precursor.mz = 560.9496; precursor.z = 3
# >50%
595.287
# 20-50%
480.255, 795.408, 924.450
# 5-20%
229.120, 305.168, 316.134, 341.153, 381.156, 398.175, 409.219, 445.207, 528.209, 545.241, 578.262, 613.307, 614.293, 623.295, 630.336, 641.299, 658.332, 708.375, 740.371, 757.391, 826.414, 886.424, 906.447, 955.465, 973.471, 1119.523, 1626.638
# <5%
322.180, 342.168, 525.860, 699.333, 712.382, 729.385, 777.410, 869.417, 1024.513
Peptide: GPENFIVESLDASFR
How sure: 99%
Alternatives: none
PTMs: none
Theoretical neutral mass: 1679.8155 Da
Precursor mass error: +6.8 ppm
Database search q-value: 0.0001
Stretches of unproven order: G1-N4, S13-R15
Annotated peaks:
409.219: y3
480.255: y4
595.287: y5
708.375: y6
795.408: y7
924.450: y8
398.175: b4
545.241: b5
658.332: b6
757.391: b7
973.471: b9
305.168: y2-NH3
578.262: y5-NH3
906.447: y8-H2O
528.209: b5-NH3
641.299: b6-NH3
740.371: b7-NH3
869.417: b8-NH3
955.465: b9-H2O
229.120: internal VE

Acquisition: The sample is from Xenopus laevis. Sample conditions: material: chromatin immunoprecipitate from sperm nuclei replicated in egg extract; extract: formaldehyde cross-linked chromatin immunoprecipitation, in-gel tryptic digest. The protease used was trypsin. The measurements were made on TripleTOF 4600.